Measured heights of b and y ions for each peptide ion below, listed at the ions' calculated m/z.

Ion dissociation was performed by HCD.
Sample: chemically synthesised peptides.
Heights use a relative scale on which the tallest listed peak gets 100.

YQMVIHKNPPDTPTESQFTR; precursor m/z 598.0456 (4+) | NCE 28
175.119	6 = y1+,
276.167	21 = y2+,
292.129	83 = b2+,
319.666	8 = y5++,
423.170	11 = b3+,
423.235	77 = y3+,
483.238	58 = y8++,
507.763	6 = b8++,
507.922	6 = b13+++,
533.762	4 = y9++,
551.294	40 = y4+,
556.289	4 = b9++,
635.322	6 = b5+,
638.326	100 = y5+,
662.329	15 = b11++,
700.018	6 = y18+++,
712.853	42 = b12++,
767.368	72 = y6+,
772.381	15 = b6+,
811.903	23 = b14++,
868.416	51 = y7+,
876.425	15 = b15++,
965.469	23 = y8+,
1014.519	8 = b8+

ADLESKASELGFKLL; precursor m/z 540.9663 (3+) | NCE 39
132.102	30 = y1+,
187.071	100 = b2+,
187.144	7 = y3++,
245.186	53 = y2+,
300.155	35 = b3+,
373.281	88 = y3+,
429.198	15 = b4+,
516.230	14 = b5+,
520.349	18 = y4+,
553.334	5 = y10++,
577.371	58 = y5+,
596.850	10 = y11++,
644.325	11 = b6+,
661.372	5 = y12++,
690.455	16 = y6+,
715.362	24 = b7+,
775.427	26 = y14++,
802.394	26 = b8+,
819.497	6 = y7+,
906.529	12 = y8+,
931.437	25 = b9+,
977.567	23 = y9+,
1192.694	7 = y11+

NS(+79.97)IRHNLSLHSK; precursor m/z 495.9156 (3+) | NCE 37
147.113	50 = y1+,
234.145	99 = y2+,
371.204	77 = y3+,
399.727	5 = y7++,
468.257	6 = y8++,
484.288	26 = y4+,
546.307	21 = y9++,
571.320	100 = y5+,
602.849	11 = y10++,
684.404	27 = y6+,
686.348	17 = y11++,
798.447	13 = y7+,
935.506	6 = y8+

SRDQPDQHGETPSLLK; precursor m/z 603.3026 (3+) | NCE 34
147.113	70 = y1+,
260.197	22 = y2+,
350.156	4 = b6++,
359.167	17 = b3+,
373.281	4 = y3+,
482.715	13 = b8++,
487.226	24 = b4+,
491.272	20 = y9++,
511.226	17 = b9++,
555.301	4 = y10++,
557.366	17 = y5+,
575.747	46 = b10++,
626.271	59 = b11++,
658.413	9 = y6+,
661.341	9 = y12++,
674.797	11 = b12++,
699.306	100 = b6+,
718.313	57 = b13++,
774.856	15 = b14++,
787.456	4 = y7+,
827.364	52 = b7+,
831.398	9 = b15++,
844.477	41 = y8+,
964.423	9 = b8+,
981.536	9 = y9+,
1150.487	4 = b10+,
1251.535	9 = b11+

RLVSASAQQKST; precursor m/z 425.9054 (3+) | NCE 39
120.066	44 = y1+,
207.098	11 = y2+,
228.650	2 = b4++,
270.192	54 = b2+,
296.158	2 = y5++,
307.685	2 = b6++,
335.193	48 = y3+,
369.261	72 = b3+,
456.293	100 = b4+,
463.251	10 = y4+,
527.330	75 = b5+,
591.310	3 = y5+,
614.362	46 = b6+,
662.347	3 = y6+,
685.399	12 = b7+,
813.458	5 = b8+,
941.516	2 = b9+

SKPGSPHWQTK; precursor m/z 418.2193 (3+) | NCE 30
147.113	11 = y1+,
157.097	1 = b3++,
216.134	19 = b2+,
248.160	14 = y2+,
350.182	11 = y5++,
376.219	5 = y3+,
398.709	16 = y6++,
442.225	7 = y7++,
470.735	9 = y8++,
519.262	100 = y9++,
562.298	28 = y4+,
699.357	13 = y5+,
796.410	32 = y6+,
883.442	8 = y7+,
940.464	25 = y8+

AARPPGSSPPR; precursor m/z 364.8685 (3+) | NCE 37
143.081	11 = b2+,
150.095	11 = b3++,
175.119	100 = y1+,
185.116	20 = y3++,
272.172	83 = y2+,
275.658	2 = b6++,
299.183	84 = b3+,
349.185	6 = y7++,
369.224	95 = y3+,
396.235	28 = b4+,
397.711	13 = y8++,
456.257	28 = y4+,
475.762	9 = y9++,
511.281	17 = y10++,
543.289	22 = y5+,
550.310	33 = b6+,
600.310	24 = y6+,
637.342	14 = b7+,
697.363	19 = y7+,
794.416	23 = y8+

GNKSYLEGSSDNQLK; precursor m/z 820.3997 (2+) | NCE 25
147.113	14 = y1+,
172.072	1 = b2+,
260.197	12 = y2+,
300.167	19 = b3+,
387.199	23 = b4+,
388.255	2 = y3+,
502.298	32 = y4+,
550.262	28 = b5+,
617.325	7 = y5+,
663.346	41 = b6+,
690.805	7 = b13++,
704.357	20 = y6+,
734.868	45 = y13++,
747.347	10 = b14++,
791.389	17 = y7+,
791.889	7 = y14++,
792.389	55 = b7+,
848.411	100 = y8+,
849.410	33 = b8+,
936.442	9 = b9+,
977.453	78 = y9+,
1090.537	57 = y10+,
1138.501	20 = b11+,
1253.601	47 = y11+,
1340.633	61 = y12+,
1380.603	8 = b13+,
1493.687	9 = b14+

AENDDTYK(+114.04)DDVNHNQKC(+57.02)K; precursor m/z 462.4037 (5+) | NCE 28
147.113	9 = y1+,
201.087	33 = b2+,
307.143	11 = y2+,
315.130	5 = b3+,
343.175	5 = y8+++,
381.517	5 = y9+++,
407.703	18 = y6++,
419.860	7 = y10+++,
430.157	11 = b4+,
435.238	5 = y3+,
464.725	42 = y7++,
500.572	37 = y11+++,
514.259	29 = y8++,
545.184	11 = b5+,
554.927	50 = y12+++,
571.772	34 = y9++,
588.609	23 = y13+++,
626.951	6 = y14+++,
629.286	100 = y10++,
646.231	5 = b6+,
665.294	15 = y15+++,
677.340	15 = y5+,
750.355	26 = y11++,
814.399	5 = y6+,
831.886	8 = y12++

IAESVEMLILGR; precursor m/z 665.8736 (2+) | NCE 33
175.119	9 = y1+,
185.128	73 = b2+,
232.140	27 = y2+,
314.171	17 = b3+,
345.224	32 = y3+,
401.203	8 = b4+,
458.309	36 = y4+,
571.393	31 = y5+,
629.314	2 = b6+,
702.433	45 = y6+,
760.355	3 = b7+,
831.476	100 = y7+,
873.439	2 = b8+,
930.544	33 = y8+,
1017.576	60 = y9+,
1146.619	49 = y10+,
1217.656	30 = y11+

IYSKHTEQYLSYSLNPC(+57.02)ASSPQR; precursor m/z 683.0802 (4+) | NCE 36
175.119	17 = y1+,
200.619	2 = y3++,
277.155	17 = b2+,
303.178	3 = y2+,
364.187	4 = b3+,
400.230	26 = y3+,
403.185	4 = y7++,
451.711	62 = y8++,
487.262	24 = y4+,
494.248	7 = b8++,
574.294	59 = y5+,
575.780	17 = b9++,
632.322	9 = b10++,
645.331	100 = y6+,
675.838	8 = b11++,
719.342	2 = b18+++,
748.353	3 = b19+++,
757.370	4 = b12++,
777.363	2 = b20+++,
789.378	2 = y20+++,
800.886	5 = b13++,
805.362	65 = y7+,
852.401	2 = b22+++,
859.431	5 = b7+,
902.415	96 = y8+,
914.449	3 = b15++,
987.489	12 = b8+,
1016.458	9 = y9+,
1150.553	8 = b9+,
1263.637	6 = b10+,
1350.669	4 = b11+